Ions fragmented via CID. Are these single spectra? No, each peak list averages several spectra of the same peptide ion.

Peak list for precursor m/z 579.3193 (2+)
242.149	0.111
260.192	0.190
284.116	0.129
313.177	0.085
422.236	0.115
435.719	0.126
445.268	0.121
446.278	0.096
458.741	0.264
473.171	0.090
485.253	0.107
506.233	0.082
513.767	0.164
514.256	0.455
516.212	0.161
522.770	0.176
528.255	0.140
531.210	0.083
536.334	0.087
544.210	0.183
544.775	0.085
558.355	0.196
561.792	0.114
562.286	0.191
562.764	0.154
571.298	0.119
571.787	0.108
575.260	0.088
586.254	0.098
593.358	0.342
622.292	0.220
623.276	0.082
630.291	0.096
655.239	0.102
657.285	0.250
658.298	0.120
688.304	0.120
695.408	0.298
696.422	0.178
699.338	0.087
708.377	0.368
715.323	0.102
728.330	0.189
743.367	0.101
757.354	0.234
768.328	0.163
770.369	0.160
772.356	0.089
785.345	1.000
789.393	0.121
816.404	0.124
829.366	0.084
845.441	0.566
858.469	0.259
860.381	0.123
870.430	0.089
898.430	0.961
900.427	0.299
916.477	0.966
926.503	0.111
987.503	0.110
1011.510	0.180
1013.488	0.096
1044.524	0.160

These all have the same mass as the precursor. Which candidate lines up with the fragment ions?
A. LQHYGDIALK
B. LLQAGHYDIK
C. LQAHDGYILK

Best fit: C
Compare the matched b and y ions: 8 for A, 5 for B and 15 for C.

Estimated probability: 0.99
Fragment assignments: 260.192: y2, 536.334: y4, 593.358: y5, 708.377: y6, 845.441: y7, 916.477: y8, 458.741: y8++, 1044.524: y9, 522.770: y9++, 242.149: b2, 313.177: b3, 622.292: b6, 785.345: b7, 898.430: b8, 1011.510: b9, 513.767: y9-H2O++, 514.256: y9-NH3++, 768.328: b7-NH3, 757.354: a7, 870.430: a8, 473.171: int. HDGY